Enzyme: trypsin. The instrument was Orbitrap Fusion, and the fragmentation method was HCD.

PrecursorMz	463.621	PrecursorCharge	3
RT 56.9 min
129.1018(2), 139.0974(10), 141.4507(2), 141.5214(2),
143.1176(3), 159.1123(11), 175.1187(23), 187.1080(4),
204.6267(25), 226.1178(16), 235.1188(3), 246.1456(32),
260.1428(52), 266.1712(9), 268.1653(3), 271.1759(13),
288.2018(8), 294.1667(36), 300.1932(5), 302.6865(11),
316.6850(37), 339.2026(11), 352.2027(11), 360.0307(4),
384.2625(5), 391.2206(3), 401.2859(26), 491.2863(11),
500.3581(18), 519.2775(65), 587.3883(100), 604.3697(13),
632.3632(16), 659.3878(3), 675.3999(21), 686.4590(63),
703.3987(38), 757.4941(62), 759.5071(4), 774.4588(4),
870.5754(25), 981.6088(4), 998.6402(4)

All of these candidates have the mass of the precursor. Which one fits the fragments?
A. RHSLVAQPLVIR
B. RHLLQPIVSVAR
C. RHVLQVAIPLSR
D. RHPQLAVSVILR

The answer is D. The matched b and y ions number 4 for A, 3 for B, 2 for C and 17 for D.

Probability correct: 99%
Explained peaks: y5 = 587.3883 | b4 = 519.2775 | y6 = 686.4590 | y7 = 757.4941 | b4++ = 260.1428 | b6 = 703.3987 | b5++ = 316.6850 | b2 = 294.1667 | y3 = 401.2859 | y8 = 870.5754 | y1 = 175.1187 | a6 = 675.3999 | y4 = 500.3581 | b5 = 632.3632 | internal PQ = 226.1178 | y2-NH3 = 271.1759 | a5 = 604.3697 | b6++ = 352.2027 | internal PQL = 339.2026 | a4 = 491.2863 | a2 = 266.1712 | y2 = 288.2018 | internal SVI = 300.1932 | y3-NH3 = 384.2625 | y9-NH3 = 981.6088 | y9 = 998.6402 | b3-H2O++ = 187.1080 | b3 = 391.2206 | internal HP = 235.1188